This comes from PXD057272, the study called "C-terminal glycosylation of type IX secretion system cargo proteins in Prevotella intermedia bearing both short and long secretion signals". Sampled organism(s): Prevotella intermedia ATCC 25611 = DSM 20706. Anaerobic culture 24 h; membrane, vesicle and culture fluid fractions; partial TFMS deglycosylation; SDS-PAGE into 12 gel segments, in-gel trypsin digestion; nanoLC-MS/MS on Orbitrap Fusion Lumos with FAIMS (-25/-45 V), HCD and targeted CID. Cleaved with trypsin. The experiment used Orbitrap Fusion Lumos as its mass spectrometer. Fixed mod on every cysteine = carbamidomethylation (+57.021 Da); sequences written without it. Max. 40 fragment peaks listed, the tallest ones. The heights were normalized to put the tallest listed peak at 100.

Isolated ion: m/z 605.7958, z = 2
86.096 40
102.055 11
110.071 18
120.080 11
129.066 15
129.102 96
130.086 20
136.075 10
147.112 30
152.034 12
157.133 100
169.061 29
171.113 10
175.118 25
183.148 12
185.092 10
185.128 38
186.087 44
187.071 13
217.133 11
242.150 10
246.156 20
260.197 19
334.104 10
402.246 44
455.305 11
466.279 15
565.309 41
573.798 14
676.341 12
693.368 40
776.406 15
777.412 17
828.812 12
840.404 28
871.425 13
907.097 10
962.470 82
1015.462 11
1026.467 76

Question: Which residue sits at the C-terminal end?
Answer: Arginine (R).

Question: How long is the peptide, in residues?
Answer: Number of residues: 11.

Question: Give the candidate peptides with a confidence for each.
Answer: AIGEM[+15.9949]QYGVAR
Match confidence: high
Could also be: none

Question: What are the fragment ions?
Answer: imm(L/I) at 86.096 | imm(E) at 102.055 | imm(Y) at 136.075 | a2 at 157.133 | internal GE-H2O at 169.061 | internal IG at 171.113 | y1 at 175.118 | b2 at 185.128 | internal GE at 187.071 | b3 at 242.150 | y2 at 246.156 | internal GEM[+15.9949] at 334.104 | y4 at 402.246 | y5 at 565.309 | precursor-CH4SO^2 at 573.798 | y6-NH3 at 676.341 | y6 at 693.368 | y7-CH4SO at 776.406 | y7 at 840.404 | y9-CH4SO at 962.470 | y9 at 1026.467

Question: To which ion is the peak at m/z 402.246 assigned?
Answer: Ion: y4. m/z: 402.246. Corresponds to the last 4 residues (GVAR), charge 1+.